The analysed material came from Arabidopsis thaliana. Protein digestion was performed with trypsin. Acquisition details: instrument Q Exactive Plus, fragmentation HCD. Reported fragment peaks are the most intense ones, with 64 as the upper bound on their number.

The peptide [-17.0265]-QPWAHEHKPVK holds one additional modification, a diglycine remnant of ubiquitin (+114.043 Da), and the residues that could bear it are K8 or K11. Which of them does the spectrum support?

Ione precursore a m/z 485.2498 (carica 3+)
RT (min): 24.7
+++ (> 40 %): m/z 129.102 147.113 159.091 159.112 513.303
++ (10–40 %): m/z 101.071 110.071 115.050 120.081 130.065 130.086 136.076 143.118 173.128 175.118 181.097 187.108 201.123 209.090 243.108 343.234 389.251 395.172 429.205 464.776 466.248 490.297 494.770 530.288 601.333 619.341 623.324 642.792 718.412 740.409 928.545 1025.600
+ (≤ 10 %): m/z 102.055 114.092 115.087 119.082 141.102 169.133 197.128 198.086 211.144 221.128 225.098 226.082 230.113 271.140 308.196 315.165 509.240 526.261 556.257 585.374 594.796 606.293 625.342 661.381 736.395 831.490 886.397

Putting the modification on K8 matches y1 at 147.113, y3 at 343.234 and b8++ at 556.257; putting it on K11 does not. The modification is assigned to K8: [-17.0265]-QPWAHEHK[+114.0429]PVK.

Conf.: 99%
Fragment matches:
- y1-H2O, 129.102
- immonium W, 159.091
- y1, 147.113
- immonium H, 110.071
- y8++, 530.288
- y9++, 623.324
- y7++, 494.770
- y1-NH3, 130.086
- a2, 181.097
- immonium Q, 101.071
- b2, 209.090
- y3, 343.234
- b3, 395.172
- y4, 585.374
- b8++, 556.257
- immonium E, 102.055